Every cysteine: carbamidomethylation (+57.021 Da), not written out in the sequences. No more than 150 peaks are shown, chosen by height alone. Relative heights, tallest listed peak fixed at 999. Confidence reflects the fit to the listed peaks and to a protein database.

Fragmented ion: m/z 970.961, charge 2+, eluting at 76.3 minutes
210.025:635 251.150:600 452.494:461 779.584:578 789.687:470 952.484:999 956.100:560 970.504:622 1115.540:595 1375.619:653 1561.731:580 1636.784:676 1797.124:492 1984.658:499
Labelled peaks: y9 952.484 | y10 1115.540 | y12 1375.619 | y14 1561.731
Possible peptides:
* EIHSVEMYPGHGGVICR, 0.45
* ELHSVEMYPGHGGVICR, 0.45
Precursor neutral mass: 1939.907 Da

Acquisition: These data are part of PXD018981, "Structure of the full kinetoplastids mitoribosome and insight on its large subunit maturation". Species listed for the study: Leishmania tarentolae and Trypanosoma cruzi cruzi. The proteins underwent trypsin digestion. Instrument used: Q Exactive.